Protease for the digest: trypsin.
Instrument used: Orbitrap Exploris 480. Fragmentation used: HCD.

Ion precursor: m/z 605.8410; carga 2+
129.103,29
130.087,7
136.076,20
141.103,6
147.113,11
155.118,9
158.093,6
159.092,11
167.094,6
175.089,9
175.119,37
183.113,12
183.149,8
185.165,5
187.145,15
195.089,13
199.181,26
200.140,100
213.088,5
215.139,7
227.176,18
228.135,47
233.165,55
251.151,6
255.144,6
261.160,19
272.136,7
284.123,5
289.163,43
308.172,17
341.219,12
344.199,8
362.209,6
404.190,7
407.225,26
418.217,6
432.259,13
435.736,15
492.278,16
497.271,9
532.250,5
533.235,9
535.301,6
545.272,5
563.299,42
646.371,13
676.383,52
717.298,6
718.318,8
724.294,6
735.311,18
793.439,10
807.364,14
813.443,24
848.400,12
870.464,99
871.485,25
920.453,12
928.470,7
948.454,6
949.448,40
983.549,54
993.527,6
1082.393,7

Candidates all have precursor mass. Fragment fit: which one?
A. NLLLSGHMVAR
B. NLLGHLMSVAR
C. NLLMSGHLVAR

B, which is NLLGHLMSVAR.

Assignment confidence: 99%
Peak labels:
| m/z | ion |
|---|---|
| 158.093 | y1-NH3 |
| 167.094 | int GH-CO |
| 175.119 | y1 |
| 195.089 | int GH |
| 199.181 | int LL-CO |
| 200.140 | a2 |
| 227.176 | int LL |
| 228.135 | b2 |
| 251.151 | int HL |
| 308.172 | int LGH |
| 341.219 | b3 |
| 407.225 | y7^2+ |
| 432.259 | y4 |
| 435.736 | y8^2+ |
| 492.278 | y9^2+ |
| 535.301 | b5 |
| 563.299 | y5 |
| 676.383 | y6 |
| 813.443 | y7 |
| 870.464 | y8 |
| 983.549 | y9 |